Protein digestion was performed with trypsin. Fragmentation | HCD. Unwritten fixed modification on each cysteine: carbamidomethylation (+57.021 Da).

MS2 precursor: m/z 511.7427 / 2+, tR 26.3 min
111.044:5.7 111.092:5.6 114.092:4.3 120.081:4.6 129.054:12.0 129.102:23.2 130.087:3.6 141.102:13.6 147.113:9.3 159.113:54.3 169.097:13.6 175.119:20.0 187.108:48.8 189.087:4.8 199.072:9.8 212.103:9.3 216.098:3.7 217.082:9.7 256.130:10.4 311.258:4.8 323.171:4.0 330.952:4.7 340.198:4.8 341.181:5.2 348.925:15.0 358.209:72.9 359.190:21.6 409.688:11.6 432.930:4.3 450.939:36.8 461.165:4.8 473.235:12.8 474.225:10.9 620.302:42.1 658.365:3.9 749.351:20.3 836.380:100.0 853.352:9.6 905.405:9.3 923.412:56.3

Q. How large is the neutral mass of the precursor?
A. It is 1021.471 Da, since (m/z − 1.00728) × 2 gives that value.

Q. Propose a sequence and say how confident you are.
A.
- VSSQ[Deamidated]FDPNK (confident)

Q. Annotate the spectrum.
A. 120.081 [Imm-F]; 129.102 [y1-H2O]; 130.087 [y1-NH3]; 147.113 [y1]; 159.113 [a2]; 169.097 [b2-H2O]; 187.108 [b2]; 189.087 [internal SQ[Deamidated]-CO]; 199.072 [internal SQ[Deamidated]-H2O]; 212.103 [internal PN]; 217.082 [internal SQ[Deamidated]]; 256.130 [b3-H2O]; 340.198 [y3-H2O]; 341.181 [y3-NH3]; 358.209 [y3]; 409.688 [y7-H2O++]; 473.235 [y4]; 620.302 [y5]; 749.351 [y6]; 836.380 [y7]; 905.405 [y8-H2O]; 923.412 [y8]

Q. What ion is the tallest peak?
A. Identity of m/z 836.380: y7 - the last 7 residues (SQFDPNK), charge 1+.

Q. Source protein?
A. Exosome complex component 10 (EXOSC10, Q01780), residues 836 to 844.

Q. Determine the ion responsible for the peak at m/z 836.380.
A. The peak at m/z 836.380 is y7: the last 7 residues (SQFDPNK), charge 1+.